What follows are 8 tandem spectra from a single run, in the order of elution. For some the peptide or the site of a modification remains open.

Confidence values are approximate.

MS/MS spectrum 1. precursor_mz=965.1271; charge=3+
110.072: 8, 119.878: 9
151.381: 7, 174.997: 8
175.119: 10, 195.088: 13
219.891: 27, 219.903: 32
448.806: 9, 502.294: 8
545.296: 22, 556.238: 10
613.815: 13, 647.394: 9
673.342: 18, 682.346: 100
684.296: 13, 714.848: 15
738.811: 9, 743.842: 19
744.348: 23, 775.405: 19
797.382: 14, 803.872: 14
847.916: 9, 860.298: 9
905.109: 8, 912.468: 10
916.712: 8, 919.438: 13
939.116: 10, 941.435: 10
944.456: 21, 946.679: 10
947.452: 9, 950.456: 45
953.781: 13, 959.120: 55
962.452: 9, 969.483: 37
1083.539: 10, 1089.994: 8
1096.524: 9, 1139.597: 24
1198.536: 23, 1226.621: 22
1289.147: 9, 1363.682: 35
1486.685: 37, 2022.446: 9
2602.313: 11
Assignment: HGSHHQLQ[Deamidated]SADSSRHSGIGHGQASSAVR with an M+1 precursor (likely); else HGSHHQLQSADSSRHSGIGHGQASSAVR with an M+2 precursor (long shot)
From protein: Filaggrin (FLG, P20930)
Annotation, assuming the first:
110.072: 8 imm. H, 119.878: 9 unassigned
151.381: 7 unassigned, 174.997: 8 unassigned
175.119: 10 y1, 195.088: 13 b2
219.891: 27 unassigned, 219.903: 32 unassigned
448.806: 9 unassigned, 502.294: 8 unassigned
545.296: 22 unassigned, 556.238: 10 b5
613.815: 13 y13²⁺, 647.394: 9 unassigned
673.342: 18 y14-H2O²⁺, 682.346: 100 y14²⁺
684.296: 13 b6, 714.848: 15 unassigned
738.811: 9 unassigned, 743.842: 19 unassigned
744.348: 23 unassigned, 775.405: 19 y8
797.382: 14 b7, 803.872: 14 unassigned
847.916: 9 unassigned, 860.298: 9 unassigned
905.109: 8 unassigned, 912.468: 10 y9
916.712: 8 unassigned, 919.438: 13 unassigned
939.116: 10 unassigned, 941.435: 10 unassigned
944.456: 21 unassigned, 946.679: 10 unassigned
947.452: 9 unassigned, 950.456: 45 unassigned
953.781: 13 unassigned, 959.120: 55 prec-NH3³⁺
962.452: 9 b18²⁺, 969.483: 37 y10
1083.539: 10 unassigned, 1089.994: 8 unassigned
1096.524: 9 y22-NH3²⁺, 1139.597: 24 y12
1198.536: 23 unassigned, 1226.621: 22 y13
1289.147: 9 unassigned, 1363.682: 35 y14
1486.685: 37 unassigned, 2022.446: 9 unassigned
2602.313: 11 unassigned

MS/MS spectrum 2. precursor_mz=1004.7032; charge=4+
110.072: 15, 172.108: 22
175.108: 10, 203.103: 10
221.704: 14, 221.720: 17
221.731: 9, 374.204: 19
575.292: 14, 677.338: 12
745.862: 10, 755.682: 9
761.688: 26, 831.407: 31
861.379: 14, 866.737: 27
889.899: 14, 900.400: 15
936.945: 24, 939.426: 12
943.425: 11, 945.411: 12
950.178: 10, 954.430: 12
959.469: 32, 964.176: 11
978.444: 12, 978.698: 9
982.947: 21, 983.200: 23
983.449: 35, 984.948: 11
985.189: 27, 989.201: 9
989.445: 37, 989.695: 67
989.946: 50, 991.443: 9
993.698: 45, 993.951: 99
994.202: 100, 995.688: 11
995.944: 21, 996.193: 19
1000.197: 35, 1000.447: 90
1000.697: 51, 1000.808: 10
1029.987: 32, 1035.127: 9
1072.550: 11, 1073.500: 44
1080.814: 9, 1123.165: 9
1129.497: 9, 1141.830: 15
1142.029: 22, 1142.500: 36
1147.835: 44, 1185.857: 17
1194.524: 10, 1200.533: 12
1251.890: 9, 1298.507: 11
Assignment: TTGRRGSGHSESSDSEVHSWGSHTHSGHIQGQAGSQQR with an M+3 precursor (very likely)
Theoretical neutral mass: 4011.8053 Da
Bonds covered: 17 of 37
From protein: Filaggrin-2 (FLG2, Q5D862)
Order not fixed by the main ion series: G3-R5, G6-G8, S10-D14, S15-V17, G21-T24, S26-H28, G31-Q32, G34-R38
Annotation:
110.072: 15 imm. H, 172.108: 22 unassigned
175.108: 10 a2, 203.103: 10 b2
221.704: 14 unassigned, 221.720: 17 unassigned
221.731: 9 unassigned, 374.204: 19 unassigned
575.292: 14 y5, 677.338: 12 y13²⁺
745.862: 10 y14²⁺, 755.682: 9 unassigned
761.688: 26 y21³⁺, 831.407: 31 y8
861.379: 14 unassigned, 866.737: 27 y24³⁺
889.899: 14 unassigned, 900.400: 15 unassigned
936.945: 24 y18²⁺, 939.426: 12 unassigned
943.425: 11 unassigned, 945.411: 12 unassigned
950.178: 10 unassigned, 954.430: 12 unassigned
959.469: 32 y9, 964.176: 11 unassigned
978.444: 12 unassigned, 978.698: 9 y37⁴⁺
982.947: 21 unassigned, 983.200: 23 unassigned
983.449: 35 unassigned, 984.948: 11 unassigned
985.189: 27 unassigned, 989.201: 9 unassigned
989.445: 37 unassigned, 989.695: 67 unassigned
989.946: 50 unassigned, 991.443: 9 unassigned
993.698: 45 unassigned, 993.951: 99 unassigned
994.202: 100 unassigned, 995.688: 11 unassigned
995.944: 21 unassigned, 996.193: 19 unassigned
1000.197: 35 unassigned, 1000.447: 90 unassigned
1000.697: 51 unassigned, 1000.808: 10 unassigned
1029.987: 32 y19²⁺, 1035.127: 9 y29³⁺
1072.550: 11 y10, 1073.500: 44 y20²⁺
1080.814: 9 y30³⁺, 1123.165: 9 b32³⁺
1129.497: 9 unassigned, 1141.830: 15 unassigned
1142.029: 22 y21²⁺, 1142.500: 36 unassigned
1147.835: 44 y33³⁺, 1185.857: 17 unassigned
1194.524: 10 unassigned, 1200.533: 12 unassigned
1251.890: 9 unassigned, 1298.507: 11 unassigned

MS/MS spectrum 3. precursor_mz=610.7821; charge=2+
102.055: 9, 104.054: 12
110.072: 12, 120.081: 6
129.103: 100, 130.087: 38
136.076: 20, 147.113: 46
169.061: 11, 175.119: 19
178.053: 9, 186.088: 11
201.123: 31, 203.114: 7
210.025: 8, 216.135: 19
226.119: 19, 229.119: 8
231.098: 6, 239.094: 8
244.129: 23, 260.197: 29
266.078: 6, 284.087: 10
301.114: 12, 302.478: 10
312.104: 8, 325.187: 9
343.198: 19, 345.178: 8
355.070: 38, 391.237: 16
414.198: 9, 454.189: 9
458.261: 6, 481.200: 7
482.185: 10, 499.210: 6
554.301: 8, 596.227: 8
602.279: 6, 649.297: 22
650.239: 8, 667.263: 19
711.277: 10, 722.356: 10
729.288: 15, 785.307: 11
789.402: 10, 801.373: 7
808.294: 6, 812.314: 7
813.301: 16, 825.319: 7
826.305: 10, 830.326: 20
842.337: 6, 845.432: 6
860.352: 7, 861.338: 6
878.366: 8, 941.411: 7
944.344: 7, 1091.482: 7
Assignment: KDVDNAYMIK with an aluminium ion in place of three protons (+23.958 Da); the site is not settled (very likely)
From protein: Keratin, type II cytoskeletal 2 epidermal (KRT2, P35908)
Annotation:
102.055: 9 unassigned, 104.054: 12 imm. M
110.072: 12 unassigned, 120.081: 6 unassigned
129.103: 100 y1-H2O, 130.087: 38 y1-NH3
136.076: 20 imm. Y, 147.113: 46 y1
169.061: 11 unassigned, 175.119: 19 unassigned
178.053: 9 unassigned, 186.088: 11 internal NA
201.123: 31 unassigned, 203.114: 7 unassigned
210.025: 8 unassigned, 216.135: 19 a2
226.119: 19 b2-H2O, 229.119: 8 unassigned
231.098: 6 unassigned, 239.094: 8 unassigned
244.129: 23 b2, 260.197: 29 y2
266.078: 6 unassigned, 284.087: 10 unassigned
301.114: 12 unassigned, 302.478: 10 unassigned
312.104: 8 unassigned, 325.187: 9 b3-H2O
343.198: 19 b3, 345.178: 8 unassigned
355.070: 38 unassigned, 391.237: 16 y3
414.198: 9 unassigned, 454.189: 9 a4
458.261: 6 unassigned, 481.200: 7 unassigned
482.185: 10 b4, 499.210: 6 unassigned
554.301: 8 y4, 596.227: 8 b5
602.279: 6 unassigned, 649.297: 22 unassigned
650.239: 8 b6-NH3, 667.263: 19 b6
711.277: 10 unassigned, 722.356: 10 y6-NH3
729.288: 15 unassigned, 785.307: 11 unassigned
789.402: 10 unassigned, 801.373: 7 unassigned
808.294: 6 unassigned, 812.314: 7 b7-H2O
813.301: 16 b7-NH3, 825.319: 7 unassigned
826.305: 10 unassigned, 830.326: 20 b7
842.337: 6 unassigned, 845.432: 6 unassigned
860.352: 7 y7-H2O, 861.338: 6 y7-NH3
878.366: 8 y7, 941.411: 7 unassigned
944.344: 7 b8-NH3, 1091.482: 7 unassigned

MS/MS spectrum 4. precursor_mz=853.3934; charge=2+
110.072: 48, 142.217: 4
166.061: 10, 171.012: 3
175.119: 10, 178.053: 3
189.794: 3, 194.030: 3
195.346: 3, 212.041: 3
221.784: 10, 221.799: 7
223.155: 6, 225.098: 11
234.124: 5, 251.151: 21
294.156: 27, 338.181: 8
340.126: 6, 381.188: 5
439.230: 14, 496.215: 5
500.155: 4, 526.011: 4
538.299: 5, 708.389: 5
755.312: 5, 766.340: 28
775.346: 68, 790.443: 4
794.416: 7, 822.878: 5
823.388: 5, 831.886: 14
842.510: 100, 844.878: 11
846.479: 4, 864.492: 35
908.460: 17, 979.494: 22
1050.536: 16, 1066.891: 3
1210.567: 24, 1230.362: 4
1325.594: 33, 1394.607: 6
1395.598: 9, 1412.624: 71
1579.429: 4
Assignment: [Carbamyl]-IHSDC[Carbamidomethyl]AANQQVTYR (very likely)
Theoretical neutral mass: 1704.7638 Da
Mass error: +4.9 ppm
Bonds covered: 12 of 13
From protein: Desmoglein-1 (DSG1, Q02413)
Order not fixed by the main ion series: none
Annotation:
110.072: 48 imm. H, 142.217: 4 unassigned
166.061: 10 unassigned, 171.012: 3 unassigned
175.119: 10 y1, 178.053: 3 unassigned
189.794: 3 unassigned, 194.030: 3 unassigned
195.346: 3 unassigned, 212.041: 3 unassigned
221.784: 10 unassigned, 221.799: 7 unassigned
223.155: 6 unassigned, 225.098: 11 internal HS
234.124: 5 unassigned, 251.151: 21 unassigned
294.156: 27 b2, 338.181: 8 y2
340.126: 6 internal HSD, 381.188: 5 b3
439.230: 14 y3, 496.215: 5 b4
500.155: 4 internal HSDC[Carbamidomethyl], 526.011: 4 unassigned
538.299: 5 y4, 708.389: 5 unassigned
755.312: 5 unassigned, 766.340: 28 b13²⁺
775.346: 68 y13²⁺, 790.443: 4 unassigned
794.416: 7 y6, 822.878: 5 unassigned
823.388: 5 unassigned, 831.886: 14 unassigned
842.510: 100 unassigned, 844.878: 11 prec-NH3²⁺
846.479: 4 unassigned, 864.492: 35 unassigned
908.460: 17 y7, 979.494: 22 y8
1050.536: 16 y9, 1066.891: 3 unassigned
1210.567: 24 y10, 1230.362: 4 unassigned
1325.594: 33 y11, 1394.607: 6 y12-H2O
1395.598: 9 y12-NH3, 1412.624: 71 y12
1579.429: 4 unassigned

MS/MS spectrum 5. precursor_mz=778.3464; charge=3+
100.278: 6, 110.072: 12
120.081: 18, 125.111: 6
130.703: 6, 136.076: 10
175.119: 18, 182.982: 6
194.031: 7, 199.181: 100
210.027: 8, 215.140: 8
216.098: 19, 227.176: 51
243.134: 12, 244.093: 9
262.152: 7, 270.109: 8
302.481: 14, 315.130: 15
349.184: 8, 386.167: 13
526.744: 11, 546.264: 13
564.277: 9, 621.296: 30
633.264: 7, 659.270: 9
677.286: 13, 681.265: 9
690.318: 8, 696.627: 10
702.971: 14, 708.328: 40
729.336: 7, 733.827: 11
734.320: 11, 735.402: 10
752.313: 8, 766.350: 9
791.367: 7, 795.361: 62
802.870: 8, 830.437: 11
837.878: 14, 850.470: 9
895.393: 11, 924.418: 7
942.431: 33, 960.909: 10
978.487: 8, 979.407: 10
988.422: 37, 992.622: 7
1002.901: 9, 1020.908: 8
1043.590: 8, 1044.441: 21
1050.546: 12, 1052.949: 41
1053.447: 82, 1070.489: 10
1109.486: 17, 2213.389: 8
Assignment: LLEGEDAHLSSSQFSSGSQSSR, carrying an aluminium ion in place of three protons (+23.958 Da) at an undetermined site (very likely)
From protein: Keratin, type I cytoskeletal 14 (KRT14, P02533)
Annotation:
100.278: 6 unassigned, 110.072: 12 imm. H
120.081: 18 imm. F, 125.111: 6 unassigned
130.703: 6 unassigned, 136.076: 10 unassigned
175.119: 18 y1, 182.982: 6 unassigned
194.031: 7 unassigned, 199.181: 100 a2
210.027: 8 unassigned, 215.140: 8 internal LE-CO
216.098: 19 internal SQ, 227.176: 51 b2
243.134: 12 internal LE, 244.093: 9 unassigned
262.152: 7 y2, 270.109: 8 unassigned
302.481: 14 unassigned, 315.130: 15 unassigned
349.184: 8 y3, 386.167: 13 unassigned
526.744: 11 y10-H2O²⁺, 546.264: 13 y5-H2O
564.277: 9 y5, 621.296: 30 y6
633.264: 7 unassigned, 659.270: 9 unassigned
677.286: 13 unassigned, 681.265: 9 b6
690.318: 8 y7-H2O, 696.627: 10 unassigned
702.971: 14 unassigned, 708.328: 40 y7
729.336: 7 unassigned, 733.827: 11 unassigned
734.320: 11 unassigned, 735.402: 10 unassigned
752.313: 8 b7, 766.350: 9 unassigned
791.367: 7 y15²⁺, 795.361: 62 y8
802.870: 8 unassigned, 830.437: 11 unassigned
837.878: 14 unassigned, 850.470: 9 unassigned
895.393: 11 unassigned, 924.418: 7 y9-H2O
942.431: 33 y9, 960.909: 10 y18²⁺
978.487: 8 unassigned, 979.407: 10 unassigned
988.422: 37 unassigned, 992.622: 7 unassigned
1002.901: 9 unassigned, 1020.908: 8 unassigned
1043.590: 8 unassigned, 1044.441: 21 unassigned
1050.546: 12 unassigned, 1052.949: 41 unassigned
1053.447: 82 unassigned, 1070.489: 10 y10
1109.486: 17 unassigned, 2213.389: 8 unassigned

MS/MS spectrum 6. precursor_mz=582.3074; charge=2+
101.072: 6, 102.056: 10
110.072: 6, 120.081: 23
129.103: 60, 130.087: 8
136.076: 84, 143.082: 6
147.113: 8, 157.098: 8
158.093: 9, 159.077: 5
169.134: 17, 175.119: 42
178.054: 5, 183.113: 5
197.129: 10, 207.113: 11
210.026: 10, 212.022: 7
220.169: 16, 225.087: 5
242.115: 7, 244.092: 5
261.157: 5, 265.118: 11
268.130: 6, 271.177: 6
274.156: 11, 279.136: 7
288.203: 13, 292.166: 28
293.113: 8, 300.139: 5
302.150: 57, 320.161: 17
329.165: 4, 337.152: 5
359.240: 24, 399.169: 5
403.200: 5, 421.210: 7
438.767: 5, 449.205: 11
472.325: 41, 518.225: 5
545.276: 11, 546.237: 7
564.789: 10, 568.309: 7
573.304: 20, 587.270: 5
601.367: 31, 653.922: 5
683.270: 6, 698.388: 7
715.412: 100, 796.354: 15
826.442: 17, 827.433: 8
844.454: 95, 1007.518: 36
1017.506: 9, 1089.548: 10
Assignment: [Formyl]-KYEQEVALR (very likely)
Theoretical neutral mass: 1162.5982 Da
Mass error: +1.7 ppm
Bonds covered: 6 of 8
Order not fixed by the main ion series: Q4-V6
Annotation:
101.072: 6 imm. Q, 102.056: 10 imm. E
110.072: 6 unassigned, 120.081: 23 unassigned
129.103: 60 a1, 130.087: 8 unassigned
136.076: 84 imm. Y, 143.082: 6 unassigned
147.113: 8 unassigned, 157.098: 8 b1
158.093: 9 y1-NH3, 159.077: 5 unassigned
169.134: 17 unassigned, 175.119: 42 y1
178.054: 5 unassigned, 183.113: 5 unassigned
197.129: 10 unassigned, 207.113: 11 unassigned
210.026: 10 unassigned, 212.022: 7 unassigned
220.169: 16 unassigned, 225.087: 5 unassigned
242.115: 7 unassigned, 244.092: 5 unassigned
261.157: 5 unassigned, 265.118: 11 internal YE-CO
268.130: 6 unassigned, 271.177: 6 y2-NH3
274.156: 11 unassigned, 279.136: 7 unassigned
288.203: 13 y2, 292.166: 28 a2
293.113: 8 internal YE, 300.139: 5 unassigned
302.150: 57 b2-H2O, 320.161: 17 b2
329.165: 4 unassigned, 337.152: 5 unassigned
359.240: 24 y3, 399.169: 5 unassigned
403.200: 5 unassigned, 421.210: 7 a3
438.767: 5 unassigned, 449.205: 11 b3
472.325: 41 unassigned, 518.225: 5 unassigned
545.276: 11 unassigned, 546.237: 7 unassigned
564.789: 10 unassigned, 568.309: 7 unassigned
573.304: 20 prec-H2O²⁺, 587.270: 5 unassigned
601.367: 31 unassigned, 653.922: 5 unassigned
683.270: 6 unassigned, 698.388: 7 y6-NH3
715.412: 100 y6, 796.354: 15 unassigned
826.442: 17 y7-H2O, 827.433: 8 y7-NH3
844.454: 95 y7, 1007.518: 36 y8
1017.506: 9 unassigned, 1089.548: 10 unassigned

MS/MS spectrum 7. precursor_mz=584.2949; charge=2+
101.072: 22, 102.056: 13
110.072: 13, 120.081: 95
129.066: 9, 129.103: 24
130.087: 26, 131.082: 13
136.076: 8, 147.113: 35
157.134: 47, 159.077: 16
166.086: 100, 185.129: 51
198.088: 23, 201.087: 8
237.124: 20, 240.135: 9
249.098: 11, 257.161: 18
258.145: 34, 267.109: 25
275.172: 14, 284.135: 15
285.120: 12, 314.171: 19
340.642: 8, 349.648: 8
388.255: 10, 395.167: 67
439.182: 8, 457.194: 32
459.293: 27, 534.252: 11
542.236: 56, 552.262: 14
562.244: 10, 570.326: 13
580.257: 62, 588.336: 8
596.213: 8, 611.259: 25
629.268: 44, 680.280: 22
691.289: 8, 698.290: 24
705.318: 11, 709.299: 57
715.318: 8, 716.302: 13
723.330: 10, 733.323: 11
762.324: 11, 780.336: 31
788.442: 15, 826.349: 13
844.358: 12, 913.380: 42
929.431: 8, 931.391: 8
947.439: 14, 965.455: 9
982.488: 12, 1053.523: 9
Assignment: LAELEEALQK + an aluminium ion in place of three protons (+23.958 Da) (site open) (very likely)
From protein: Keratin, type II cytoskeletal 5 (KRT5, P13647)
Annotation:
101.072: 22 imm. Q, 102.056: 13 imm. E
110.072: 13 unassigned, 120.081: 95 unassigned
129.066: 9 unassigned, 129.103: 24 y1-H2O
130.087: 26 y1-NH3, 131.082: 13 unassigned
136.076: 8 unassigned, 147.113: 35 y1
157.134: 47 a2, 159.077: 16 unassigned
166.086: 100 unassigned, 185.129: 51 b2
198.088: 23 unassigned, 201.087: 8 unassigned
237.124: 20 unassigned, 240.135: 9 unassigned
249.098: 11 unassigned, 257.161: 18 y2-H2O
258.145: 34 y2-NH3, 267.109: 25 unassigned
275.172: 14 y2, 284.135: 15 unassigned
285.120: 12 unassigned, 314.171: 19 b3
340.642: 8 unassigned, 349.648: 8 unassigned
388.255: 10 y3, 395.167: 67 unassigned
439.182: 8 unassigned, 457.194: 32 unassigned
459.293: 27 y4, 534.252: 11 unassigned
542.236: 56 unassigned, 552.262: 14 a5
562.244: 10 b5-H2O, 570.326: 13 y5-H2O
580.257: 62 b5, 588.336: 8 y5
596.213: 8 unassigned, 611.259: 25 unassigned
629.268: 44 unassigned, 680.280: 22 unassigned
691.289: 8 b6-H2O, 698.290: 24 unassigned
705.318: 11 unassigned, 709.299: 57 b6
715.318: 8 unassigned, 716.302: 13 unassigned
723.330: 10 y6-H2O, 733.323: 11 unassigned
762.324: 11 b7-H2O, 780.336: 31 b7
788.442: 15 unassigned, 826.349: 13 unassigned
844.358: 12 unassigned, 913.380: 42 unassigned
929.431: 8 unassigned, 931.391: 8 unassigned
947.439: 14 unassigned, 965.455: 9 y8-H2O
982.488: 12 unassigned, 1053.523: 9 unassigned

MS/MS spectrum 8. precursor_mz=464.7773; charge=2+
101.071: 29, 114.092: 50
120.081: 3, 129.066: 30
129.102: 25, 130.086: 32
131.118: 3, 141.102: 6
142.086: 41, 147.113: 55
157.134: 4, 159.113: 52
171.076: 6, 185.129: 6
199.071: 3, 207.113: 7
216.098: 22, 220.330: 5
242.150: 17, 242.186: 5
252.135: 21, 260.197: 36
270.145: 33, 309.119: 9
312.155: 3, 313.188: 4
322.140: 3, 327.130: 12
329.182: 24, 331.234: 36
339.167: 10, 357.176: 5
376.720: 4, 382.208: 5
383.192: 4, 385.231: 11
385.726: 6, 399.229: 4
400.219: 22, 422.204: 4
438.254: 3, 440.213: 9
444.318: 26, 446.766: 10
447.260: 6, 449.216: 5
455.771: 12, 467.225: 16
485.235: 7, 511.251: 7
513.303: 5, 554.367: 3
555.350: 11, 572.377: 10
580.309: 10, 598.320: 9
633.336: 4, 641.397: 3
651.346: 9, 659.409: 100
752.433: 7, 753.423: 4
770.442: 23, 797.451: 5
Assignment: IENQLAIK (very likely)
Theoretical neutral mass: 927.5389 Da
Mass error: +1.2 ppm
Bonds covered: 5 of 7
From protein: Nesprin-2 (SYNE2, Q8WXH0)
Peptide ends: one end was not made by the enzyme
Order not fixed by the main ion series: I1-N3
Annotation:
101.071: 29 imm. Q, 114.092: 50 unassigned
120.081: 3 unassigned, 129.066: 30 unassigned
129.102: 25 y1-H2O, 130.086: 32 y1-NH3
131.118: 3 unassigned, 141.102: 6 unassigned
142.086: 41 unassigned, 147.113: 55 y1
157.134: 4 unassigned, 159.113: 52 unassigned
171.076: 6 unassigned, 185.129: 6 unassigned
199.071: 3 unassigned, 207.113: 7 unassigned
216.098: 22 unassigned, 220.330: 5 unassigned
242.150: 17 unassigned, 242.186: 5 y2-H2O
252.135: 21 unassigned, 260.197: 36 y2
270.145: 33 unassigned, 309.119: 9 unassigned
312.155: 3 unassigned, 313.188: 4 internal QLA
322.140: 3 unassigned, 327.130: 12 unassigned
329.182: 24 a3, 331.234: 36 y3
339.167: 10 b3-H2O, 357.176: 5 b3
376.720: 4 unassigned, 382.208: 5 unassigned
383.192: 4 unassigned, 385.231: 11 unassigned
385.726: 6 unassigned, 399.229: 4 y7-H2O²⁺
400.219: 22 unassigned, 422.204: 4 unassigned
438.254: 3 unassigned, 440.213: 9 unassigned
444.318: 26 y4, 446.766: 10 unassigned
447.260: 6 unassigned, 449.216: 5 unassigned
455.771: 12 prec-H2O²⁺, 467.225: 16 b4-H2O
485.235: 7 b4, 511.251: 7 unassigned
513.303: 5 unassigned, 554.367: 3 unassigned
555.350: 11 y5-NH3, 572.377: 10 y5
580.309: 10 b5-H2O, 598.320: 9 b5
633.336: 4 unassigned, 641.397: 3 unassigned
651.346: 9 b6-H2O, 659.409: 100 unassigned
752.433: 7 unassigned, 753.423: 4 unassigned
770.442: 23 unassigned, 797.451: 5 y7-H2O

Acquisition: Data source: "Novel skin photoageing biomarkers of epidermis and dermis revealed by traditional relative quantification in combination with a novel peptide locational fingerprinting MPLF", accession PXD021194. The sample was taken from Homo sapiens. Sample details: material: skin epidermis. Digest: trypsin. Precursors were fragmented using HCD; instrument: Q Exactive.